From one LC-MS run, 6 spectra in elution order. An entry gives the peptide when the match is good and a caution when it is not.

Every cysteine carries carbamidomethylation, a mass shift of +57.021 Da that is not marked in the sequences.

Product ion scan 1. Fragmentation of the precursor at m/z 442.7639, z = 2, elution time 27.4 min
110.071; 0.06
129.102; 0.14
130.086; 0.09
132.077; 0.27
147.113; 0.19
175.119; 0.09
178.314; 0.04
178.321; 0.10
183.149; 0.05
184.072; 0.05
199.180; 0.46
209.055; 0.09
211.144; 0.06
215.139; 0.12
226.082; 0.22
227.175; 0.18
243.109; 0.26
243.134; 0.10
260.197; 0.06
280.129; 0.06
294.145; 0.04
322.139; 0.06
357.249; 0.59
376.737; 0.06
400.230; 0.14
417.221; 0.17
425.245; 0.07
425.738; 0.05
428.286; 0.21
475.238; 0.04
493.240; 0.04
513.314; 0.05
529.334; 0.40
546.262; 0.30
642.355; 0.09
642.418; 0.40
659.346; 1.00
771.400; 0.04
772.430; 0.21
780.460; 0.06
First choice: NQLTAPLK - high
Explained peaks:
129.102  y1-H2O
130.086  y1-NH3
147.113  y1
226.082  b2-NH3
243.109  b2
260.197  y2
357.249  y3
376.737  y7-H2O++
428.286  y4
529.334  y5
642.418  y6

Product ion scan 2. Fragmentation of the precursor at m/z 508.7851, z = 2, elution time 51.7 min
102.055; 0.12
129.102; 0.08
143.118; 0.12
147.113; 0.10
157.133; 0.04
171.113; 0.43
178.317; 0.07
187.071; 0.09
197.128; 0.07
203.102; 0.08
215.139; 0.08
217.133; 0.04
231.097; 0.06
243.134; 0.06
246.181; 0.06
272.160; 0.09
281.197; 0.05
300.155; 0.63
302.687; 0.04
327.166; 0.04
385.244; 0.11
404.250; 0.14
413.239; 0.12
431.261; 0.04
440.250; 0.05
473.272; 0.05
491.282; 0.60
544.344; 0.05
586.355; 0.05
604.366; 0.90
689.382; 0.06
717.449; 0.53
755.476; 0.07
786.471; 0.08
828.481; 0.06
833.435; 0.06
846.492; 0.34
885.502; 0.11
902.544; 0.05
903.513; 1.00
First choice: TEEILGNLK - fairly high
Explained peaks:
102.055  Imm-E
129.102  y1-H2O
147.113  y1
203.102  a2
231.097  b2
431.261  y4
544.344  y5
786.471  y7
Likely co-fragmented peptide: LGEIISGTVK, 2+, precursor 508.80. Ions: b2 171.113, y2 246.181, b3 300.155, y4 404.250, b4 413.239, y5 491.282, y6 604.366, y7 717.449, y8 846.492, y9 903.513

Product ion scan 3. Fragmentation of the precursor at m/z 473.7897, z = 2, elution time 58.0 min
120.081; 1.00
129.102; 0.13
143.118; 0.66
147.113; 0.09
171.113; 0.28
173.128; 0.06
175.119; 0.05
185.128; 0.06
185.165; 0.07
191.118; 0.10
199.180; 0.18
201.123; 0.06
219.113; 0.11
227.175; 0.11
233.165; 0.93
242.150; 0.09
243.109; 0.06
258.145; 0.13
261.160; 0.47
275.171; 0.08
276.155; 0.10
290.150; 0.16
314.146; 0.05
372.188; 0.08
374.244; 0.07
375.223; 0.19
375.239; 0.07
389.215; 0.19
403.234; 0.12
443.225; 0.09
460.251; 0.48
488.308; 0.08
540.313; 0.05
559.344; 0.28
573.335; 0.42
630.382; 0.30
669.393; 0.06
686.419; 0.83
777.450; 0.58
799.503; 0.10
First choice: FLLIANQK - high
Explained peaks:
120.081  Imm-F
129.102  y1-H2O
147.113  y1
185.128  int IA
199.180  int LL-CO
227.175  int LL
233.165  a2
243.109  int NQ
258.145  y2-NH3
261.160  b2
275.171  y2
314.146  int ANQ
372.188  y3-NH3
374.244  b3
389.215  y3
443.225  y4-NH3
460.251  y4
573.335  y5
669.393  y6-NH3
686.419  y6
799.503  y7
Likely co-fragmented peptide: AVFAAIVEK, 2+, precursor 474.28. Ions: b2 171.113, y2 276.155, y3 375.223, y4 488.308, y5 559.344, y6 630.382, y7 777.450

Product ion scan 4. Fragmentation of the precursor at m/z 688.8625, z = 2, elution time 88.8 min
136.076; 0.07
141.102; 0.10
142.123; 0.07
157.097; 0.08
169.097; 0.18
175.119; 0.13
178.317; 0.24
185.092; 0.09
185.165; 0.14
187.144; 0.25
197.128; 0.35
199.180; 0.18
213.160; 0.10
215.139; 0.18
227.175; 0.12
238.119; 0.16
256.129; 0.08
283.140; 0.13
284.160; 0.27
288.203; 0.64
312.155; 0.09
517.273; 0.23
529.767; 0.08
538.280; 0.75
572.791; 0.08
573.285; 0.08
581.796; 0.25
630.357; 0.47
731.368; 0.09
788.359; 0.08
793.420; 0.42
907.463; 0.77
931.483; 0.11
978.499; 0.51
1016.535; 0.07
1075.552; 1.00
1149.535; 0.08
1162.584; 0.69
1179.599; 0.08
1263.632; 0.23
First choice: ITSPANYLNDLR - high
Explained peaks:
136.076  Imm-Y
141.102  int PA-CO
157.097  int SP-CO
169.097  int PA
175.119  y1
185.092  int SP
187.144  a2
197.128  b2-H2O
215.139  b2
238.119  int SPA-H2O
256.129  int SPA
283.140  int PAN
284.160  b3-H2O
288.203  y2
517.273  y4
529.767  y9-NH3++
538.280  y9++
572.791  y10-H2O++
573.285  y10-NH3++
581.796  y10++
630.357  y5
793.420  y6
907.463  y7
978.499  y8
1075.552  y9
1162.584  y10
1263.632  y11

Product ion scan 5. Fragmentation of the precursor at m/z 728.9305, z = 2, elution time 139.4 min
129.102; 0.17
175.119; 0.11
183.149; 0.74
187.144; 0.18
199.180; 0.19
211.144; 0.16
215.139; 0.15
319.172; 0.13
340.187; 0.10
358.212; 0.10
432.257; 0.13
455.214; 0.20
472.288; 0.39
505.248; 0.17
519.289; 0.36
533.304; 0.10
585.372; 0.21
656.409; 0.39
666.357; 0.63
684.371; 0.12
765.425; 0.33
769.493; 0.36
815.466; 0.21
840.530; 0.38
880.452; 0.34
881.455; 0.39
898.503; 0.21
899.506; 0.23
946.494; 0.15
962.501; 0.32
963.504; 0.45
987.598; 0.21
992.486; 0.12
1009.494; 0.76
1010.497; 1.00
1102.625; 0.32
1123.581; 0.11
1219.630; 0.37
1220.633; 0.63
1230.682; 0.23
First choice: LIQDFALALPSLR - high
Explained peaks:
175.119  y1
199.180  a2
358.212  y3-NH3
472.288  y4
585.372  y5
656.409  y6
769.493  y7
840.530  y8
987.598  y9
1102.625  y10
1230.682  y11

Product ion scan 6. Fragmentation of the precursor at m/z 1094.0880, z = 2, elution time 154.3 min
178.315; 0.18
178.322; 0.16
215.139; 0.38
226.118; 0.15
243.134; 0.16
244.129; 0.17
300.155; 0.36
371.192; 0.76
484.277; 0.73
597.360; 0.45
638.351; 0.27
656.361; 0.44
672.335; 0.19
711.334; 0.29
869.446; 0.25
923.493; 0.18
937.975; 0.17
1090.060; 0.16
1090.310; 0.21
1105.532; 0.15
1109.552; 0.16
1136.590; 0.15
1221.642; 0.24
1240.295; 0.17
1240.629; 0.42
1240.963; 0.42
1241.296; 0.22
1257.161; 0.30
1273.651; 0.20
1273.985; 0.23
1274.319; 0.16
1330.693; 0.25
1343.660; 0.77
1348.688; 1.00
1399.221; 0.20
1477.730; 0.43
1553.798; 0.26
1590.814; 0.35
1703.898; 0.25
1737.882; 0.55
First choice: DIAAIIIEPVQGEGGFYVAPK - medium; or DIAAIILEPVQGEGGFYVAPK - very low
Explained peaks, assuming the first:
300.155  b3
371.192  b4
484.277  b5
597.360  b6
1348.688  y13
1477.730  y14
1590.814  y15
1703.898  y16

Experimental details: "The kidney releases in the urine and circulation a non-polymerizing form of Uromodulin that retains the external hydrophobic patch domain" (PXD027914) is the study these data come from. The sample: organism: Homo sapiens; method: Orbitrap Fusion Lumos, trypsin digest, EThcD. The sample was digested using trypsin. Fragmentation technique: HCD.